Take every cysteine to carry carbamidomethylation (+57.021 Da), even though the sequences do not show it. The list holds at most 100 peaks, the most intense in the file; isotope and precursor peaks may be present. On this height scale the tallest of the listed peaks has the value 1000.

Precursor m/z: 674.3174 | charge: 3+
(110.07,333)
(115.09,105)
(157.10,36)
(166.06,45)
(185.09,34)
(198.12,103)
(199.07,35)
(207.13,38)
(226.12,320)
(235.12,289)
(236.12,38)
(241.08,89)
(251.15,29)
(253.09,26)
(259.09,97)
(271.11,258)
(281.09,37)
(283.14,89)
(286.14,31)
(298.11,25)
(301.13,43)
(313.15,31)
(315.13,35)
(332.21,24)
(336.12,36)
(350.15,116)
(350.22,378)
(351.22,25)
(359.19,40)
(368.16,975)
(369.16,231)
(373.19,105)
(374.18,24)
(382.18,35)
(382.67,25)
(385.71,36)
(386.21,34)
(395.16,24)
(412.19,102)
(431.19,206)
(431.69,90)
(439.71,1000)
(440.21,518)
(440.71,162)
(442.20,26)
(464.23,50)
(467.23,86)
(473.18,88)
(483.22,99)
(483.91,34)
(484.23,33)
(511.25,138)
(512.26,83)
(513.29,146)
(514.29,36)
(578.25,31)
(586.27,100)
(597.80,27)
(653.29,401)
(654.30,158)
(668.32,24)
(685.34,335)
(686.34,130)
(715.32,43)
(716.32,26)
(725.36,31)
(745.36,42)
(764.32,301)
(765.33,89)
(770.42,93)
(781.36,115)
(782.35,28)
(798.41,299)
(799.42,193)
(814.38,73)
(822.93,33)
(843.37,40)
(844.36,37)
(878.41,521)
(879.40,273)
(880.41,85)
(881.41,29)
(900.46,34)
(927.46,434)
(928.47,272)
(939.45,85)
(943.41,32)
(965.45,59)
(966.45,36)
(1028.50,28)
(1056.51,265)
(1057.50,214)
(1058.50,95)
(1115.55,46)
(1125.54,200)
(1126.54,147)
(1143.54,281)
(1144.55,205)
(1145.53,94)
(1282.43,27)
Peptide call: VLHYGDLEESPQGEVPHD [0.99]
Modified residues: none; Calculated monoisotopic mass: 2019.9174 Da; Error: +6.4 ppm; Taxon: Homo sapiens
Explained peaks: {"271.11": "y2", "368.16": "y3", "467.23": "y4", "653.29": "y6", "781.36": "y7", "878.41": "y8", "439.71": "y8²⁺", "483.22": "y9²⁺", "350.22": "b3", "513.29": "b4", "685.34": "b6", "798.41": "b7", "927.46": "b8", "464.23": "b8²⁺", "1056.51": "b9", "1143.54": "b10", "253.09": "y2-H2O", "350.15": "y3-H2O", "764.32": "y7-NH3", "382.18": "y7-H2O²⁺", "431.19": "y8-NH3²⁺", "332.21": "b3-H2O", "1125.54": "b10-H2O", "770.42": "a7", "1115.55": "a10", "668.32": "precursor-H2O³⁺", "157.10": "internal SP-CO", "185.09": "internal SP", "198.12": "internal PQ-CO", "207.13": "internal PH-CO", "226.12": "internal PQ", "235.12": "internal PH", "241.08": "internal EE-H2O", "251.15": "internal LH", "259.09": "internal EE", "283.14": "internal PQG", "286.14": "internal GDL", "301.13": "internal HY", "313.15": "internal SPQ", "315.13": "internal QGE", "336.12": "internal YGD", "412.19": "internal PQGE", "473.18": "internal HYGD", "511.25": "internal PQGEV", "110.07": "H immonium", "236.12": "internal PH M+1", "351.22": "b3 M+1", "369.16": "y3 M+1", "431.69": "y8-NH3²⁺ M+1", "440.21": "y8²⁺ M+1", "440.71": "y8²⁺ M+2", "512.26": "internal PQGEV M+1", "514.29": "b4 M+1", "654.30": "y6 M+1", "686.34": "b6 M+1", "765.33": "y7-NH3 M+1", "799.42": "b7 M+1", "879.40": "y8 M+1", "880.41": "y8 M+2", "881.41": "y8 M+3", "928.47": "b8 M+1", "1057.50": "b9 M+1", "1058.50": "b9 M+2", "1126.54": "b10-H2O M+1", "1144.55": "b10 M+1"}

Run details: The specimen is from Homo sapiens. The method of fragmentation was HCD.